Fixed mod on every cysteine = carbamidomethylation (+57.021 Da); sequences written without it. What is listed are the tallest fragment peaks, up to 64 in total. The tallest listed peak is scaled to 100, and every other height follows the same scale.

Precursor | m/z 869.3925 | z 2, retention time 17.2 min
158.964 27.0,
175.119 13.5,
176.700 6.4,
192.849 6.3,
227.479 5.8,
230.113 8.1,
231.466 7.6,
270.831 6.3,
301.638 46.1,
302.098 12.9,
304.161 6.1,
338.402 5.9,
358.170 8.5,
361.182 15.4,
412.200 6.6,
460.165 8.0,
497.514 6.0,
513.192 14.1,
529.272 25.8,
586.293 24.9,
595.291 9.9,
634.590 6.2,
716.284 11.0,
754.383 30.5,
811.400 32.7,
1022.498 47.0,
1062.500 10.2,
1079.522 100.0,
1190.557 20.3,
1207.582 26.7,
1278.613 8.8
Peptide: DGETGAQGPNGPAGPAGER
Assignment confidence: very high
Lower-ranked matches: -
Formula: C69H108N24O29
Theoretical neutral mass: 1736.7714 Da
Mass error: -0.6 ppm
Intensity explained: 77%
Backbone bonds with an ion: 12 of 18
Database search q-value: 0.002
Assigned peaks: y(1) (175.119), internal-TGA (230.113), b(3) (302.098), y(2) (304.161), internal-TGAQ (358.170), y(3) (361.182), b(5) (460.165), b(6)-18 (513.192), y(5) (529.272), y(6) (586.293), y(13)-18^2 (595.291), b(8) (716.284), y(8) (754.383), y(9) (811.400), y(11) (1022.498), y(12)-17 (1062.500), y(12) (1079.522), y(13)-17 (1190.557), y(13) (1207.582), y(14) (1278.613)

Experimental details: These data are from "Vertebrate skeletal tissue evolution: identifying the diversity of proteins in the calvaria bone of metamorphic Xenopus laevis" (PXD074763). Sample species: Xenopus laevis. Sample conditions: material: calvaria bone (frontoparietal); time: stage NF60 (metamorphic tadpole). The peptides come from proteins digested with trypsin. Acquired on Q Exactive HF-X with HCD.